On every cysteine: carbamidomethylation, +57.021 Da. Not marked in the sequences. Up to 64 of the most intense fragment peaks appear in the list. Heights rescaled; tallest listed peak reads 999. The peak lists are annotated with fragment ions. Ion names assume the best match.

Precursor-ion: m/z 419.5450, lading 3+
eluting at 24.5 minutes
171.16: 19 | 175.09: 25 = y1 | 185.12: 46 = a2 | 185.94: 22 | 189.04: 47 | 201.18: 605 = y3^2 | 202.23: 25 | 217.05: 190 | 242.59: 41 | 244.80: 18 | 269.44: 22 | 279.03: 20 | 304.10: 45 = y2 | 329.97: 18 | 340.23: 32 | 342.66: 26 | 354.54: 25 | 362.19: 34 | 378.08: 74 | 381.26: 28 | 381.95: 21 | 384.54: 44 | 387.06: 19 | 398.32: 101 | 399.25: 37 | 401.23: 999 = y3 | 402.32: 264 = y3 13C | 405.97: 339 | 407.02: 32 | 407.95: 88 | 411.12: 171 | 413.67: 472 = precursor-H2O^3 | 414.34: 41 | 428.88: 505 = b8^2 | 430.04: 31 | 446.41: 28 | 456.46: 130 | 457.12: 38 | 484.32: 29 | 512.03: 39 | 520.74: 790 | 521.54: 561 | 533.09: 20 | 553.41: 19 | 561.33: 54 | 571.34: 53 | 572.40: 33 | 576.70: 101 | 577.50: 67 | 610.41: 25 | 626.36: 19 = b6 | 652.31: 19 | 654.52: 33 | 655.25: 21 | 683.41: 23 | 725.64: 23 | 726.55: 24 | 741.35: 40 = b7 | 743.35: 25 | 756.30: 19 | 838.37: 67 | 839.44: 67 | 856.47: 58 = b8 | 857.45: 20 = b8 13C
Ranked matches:
- LVGNKNDDPER [very strong]
Modifications: none
Calculated monoisotopic mass: 1255.6157 Da
Mass error: -2.0 ppm
Intensity explained: 44%
Bond coverage: 5 of 10
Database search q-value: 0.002
Protein: Ras-related protein Rab-35 (RAB35, Q15286)
Stretches of unproven order: L1-N6

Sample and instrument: The sample material stems from Homo sapiens. Proteins were digested with trypsin. Mass spectrometer LTQ Orbitrap XL, fragmentation CID. Fragments were measured at unit resolution, so match them within 0.5 m/z.